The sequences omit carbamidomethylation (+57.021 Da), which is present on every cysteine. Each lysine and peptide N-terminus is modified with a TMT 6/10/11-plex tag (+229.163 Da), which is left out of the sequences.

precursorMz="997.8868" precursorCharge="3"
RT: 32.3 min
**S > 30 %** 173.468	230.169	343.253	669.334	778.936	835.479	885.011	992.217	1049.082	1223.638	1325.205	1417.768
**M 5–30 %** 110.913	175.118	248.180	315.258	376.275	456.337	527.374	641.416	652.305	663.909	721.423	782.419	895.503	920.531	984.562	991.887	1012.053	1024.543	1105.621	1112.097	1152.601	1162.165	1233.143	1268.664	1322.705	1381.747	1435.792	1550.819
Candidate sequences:
* IIANQAEKDDLVAQEILPFSYR | almost certain
Chemical formula: C130[13C]8H221N31[15N]2O40; Explained intensity: 92%; Organism: Chaetomium thermophilum; Order taken from the database: A6-E7, P18-Y21
Peak annotations: y1 at 175.118, cleaved tag at 230.169, a1 at 315.258, b1 at 343.253, b2 at 456.337, b3 at 527.374, b4 at 641.416, y5-NH3 at 652.305, b8++ at 663.909, y5 at 669.334, b9++ at 721.423, b10++ at 778.936, y6 at 782.419, b11++ at 835.479, b12++ at 885.011, y7 at 895.503, b13++ at 920.531, b14++ at 984.562, parent-H2O+++ at 991.887, parent-NH3+++ at 992.217, y15++ at 1012.053, y8 at 1024.543, b15++ at 1049.082, b16++ at 1105.621, y17++ at 1112.097, y9 at 1152.601, b17++ at 1162.165, y10 at 1223.638, y19++ at 1233.143, y20++ at 1268.664, y11 at 1322.705, y21++ at 1325.205, y12-H2O at 1417.768, y12 at 1435.792, y13 at 1550.819

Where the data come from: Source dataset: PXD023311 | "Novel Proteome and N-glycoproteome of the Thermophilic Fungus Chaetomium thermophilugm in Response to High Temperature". The sample under study is from Thermochaetoides thermophila. Recorded for this sample: strain: CGMCC 3.17990; material: mycelium; medium: CCM medium; time: 3 days growth; temperature: 30, 50 and 55 °C mixed in one TMT set; fraction: 6. Enzymatic digestion was performed using trypsin. Fragment spectra were generated by HCD and measured on Q Exactive Plus.